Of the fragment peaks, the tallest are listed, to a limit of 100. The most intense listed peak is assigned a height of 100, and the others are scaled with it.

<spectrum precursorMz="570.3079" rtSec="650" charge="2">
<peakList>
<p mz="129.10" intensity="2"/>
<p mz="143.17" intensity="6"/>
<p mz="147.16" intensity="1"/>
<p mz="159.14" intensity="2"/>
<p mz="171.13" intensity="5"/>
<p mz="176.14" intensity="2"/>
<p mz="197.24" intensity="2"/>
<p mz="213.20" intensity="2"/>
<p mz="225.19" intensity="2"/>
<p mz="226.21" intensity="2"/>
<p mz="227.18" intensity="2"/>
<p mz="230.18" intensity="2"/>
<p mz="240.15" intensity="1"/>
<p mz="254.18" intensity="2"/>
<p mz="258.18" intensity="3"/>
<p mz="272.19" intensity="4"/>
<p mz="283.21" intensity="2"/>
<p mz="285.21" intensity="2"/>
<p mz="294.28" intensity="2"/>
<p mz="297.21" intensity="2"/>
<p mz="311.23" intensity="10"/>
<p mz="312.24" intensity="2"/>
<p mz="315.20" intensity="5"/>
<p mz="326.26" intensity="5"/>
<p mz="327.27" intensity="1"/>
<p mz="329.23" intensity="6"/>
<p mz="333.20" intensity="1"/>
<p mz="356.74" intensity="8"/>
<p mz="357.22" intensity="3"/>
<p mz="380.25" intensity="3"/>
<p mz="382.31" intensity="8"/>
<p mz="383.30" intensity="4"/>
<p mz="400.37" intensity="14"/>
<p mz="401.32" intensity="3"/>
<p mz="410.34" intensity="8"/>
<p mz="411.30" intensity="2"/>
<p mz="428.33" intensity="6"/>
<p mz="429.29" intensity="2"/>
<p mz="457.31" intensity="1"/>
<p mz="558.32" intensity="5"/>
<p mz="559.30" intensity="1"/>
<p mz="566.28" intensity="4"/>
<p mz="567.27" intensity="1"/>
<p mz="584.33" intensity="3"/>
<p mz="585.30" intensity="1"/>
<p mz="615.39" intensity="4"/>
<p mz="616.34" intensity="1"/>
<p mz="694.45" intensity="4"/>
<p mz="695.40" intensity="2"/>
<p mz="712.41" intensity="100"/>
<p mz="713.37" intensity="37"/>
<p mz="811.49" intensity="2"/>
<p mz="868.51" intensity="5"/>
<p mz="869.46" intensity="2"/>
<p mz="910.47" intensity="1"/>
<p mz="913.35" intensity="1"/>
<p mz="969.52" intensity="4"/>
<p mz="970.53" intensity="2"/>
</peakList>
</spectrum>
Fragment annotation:
- 147.16: y1
- 333.20: y3
- 558.32: y5
- 615.39: y6
- 712.41: y7
- 356.74: y7^2
- 811.49: y8
- 868.51: y9
- 969.52: y10
- 171.13: b2
- 272.19: b3
- 329.23: b4
- 428.33: b5
- 129.10: y1-H2O
- 258.18: y2-H2O
- 315.20: y3-H2O
- 694.45: y7-H2O
- 311.23: b4-H2O
- 410.34: b5-H2O
- 143.17: a2
- 400.37: a5
- 411.30: b5-H2O 13C
- 429.29: b5 13C
- 559.30: y5 13C
- 616.34: y6 13C
- 713.37: y7 13C
- 869.46: y9 13C
- 970.53: y10 13C
Proposed sequence: GLTGVPGPQGEK, 0.99
PTMs: none | Molecular formula: C49H82N14O17 | Calculated mass: 1138.5982 Da | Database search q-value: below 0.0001 | Protein's organism: Nitrosopumilus maritimus | Neutral mass: 1138.601 Da

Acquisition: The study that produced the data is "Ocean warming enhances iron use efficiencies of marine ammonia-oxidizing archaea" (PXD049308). Taxon: Nitrosopumilus maritimus SCM1. Proteolysis was carried out with trypsin. Data acquired on Orbitrap Fusion. Low-resolution MS/MS; allow 0.5 m/z on fragment masses.